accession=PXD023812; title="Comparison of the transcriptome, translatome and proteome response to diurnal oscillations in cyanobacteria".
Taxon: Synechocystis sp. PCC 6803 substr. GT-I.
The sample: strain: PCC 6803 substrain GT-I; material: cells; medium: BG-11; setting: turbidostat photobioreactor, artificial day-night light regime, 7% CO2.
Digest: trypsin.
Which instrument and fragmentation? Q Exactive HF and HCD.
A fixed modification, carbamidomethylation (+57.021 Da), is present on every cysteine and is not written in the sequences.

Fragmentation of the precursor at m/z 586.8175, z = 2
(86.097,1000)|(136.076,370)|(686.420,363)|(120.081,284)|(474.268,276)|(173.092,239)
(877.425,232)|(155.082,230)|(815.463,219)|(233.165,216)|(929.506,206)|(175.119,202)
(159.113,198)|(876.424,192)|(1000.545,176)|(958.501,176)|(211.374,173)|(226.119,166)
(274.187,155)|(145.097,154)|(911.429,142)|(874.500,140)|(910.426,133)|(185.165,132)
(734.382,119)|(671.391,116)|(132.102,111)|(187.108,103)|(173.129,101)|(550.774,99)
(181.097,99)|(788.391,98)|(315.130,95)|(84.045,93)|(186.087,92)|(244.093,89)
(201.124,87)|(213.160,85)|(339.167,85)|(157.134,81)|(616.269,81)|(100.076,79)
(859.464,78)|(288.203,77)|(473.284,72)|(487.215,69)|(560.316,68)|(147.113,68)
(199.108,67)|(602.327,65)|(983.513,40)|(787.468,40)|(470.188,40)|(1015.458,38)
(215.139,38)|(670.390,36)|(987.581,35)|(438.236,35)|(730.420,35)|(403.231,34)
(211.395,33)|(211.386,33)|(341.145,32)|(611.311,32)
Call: ATANEVLAEVR
Certainty: very high, 99%
Also possible: none close
Modified residues: none; Formula: C49H85N15O18; Theoretical neutral mass: 1171.6197 Da; Mass error: +0.6 ppm; Intensity explained: 49%; Bond coverage: 8 of 10; Protein's organism: Synechocystis sp.; Measured neutral mass: 1171.620 Da; Termini: one end was not made by the enzyme; Order not fixed by the main ion series: A1-T2, V6-L7
Fragment ions: 175.12: y1 +R, 274.19: y2 +V, 403.23: y3 +E, 474.27: y4 +A, 686.42: y6 +VL, 815.46: y7 +E, 929.51: y8 +N, 1000.55: y9 +A, 173.09: b2 +AT, 487.22: b5 +ANE, 983.51: y9-NH3, 155.08: b2-H2O, 226.12: b3-H2O, 341.15: b4-NH3, 470.19: b5-NH3, 145.10: a2, 185.17: int VL-CO, 186.09: int AN, 213.16: int VL, 244.09: int NE, 315.13: int ANE, 84.05: immonium E-H2O, 86.10: immonium L/I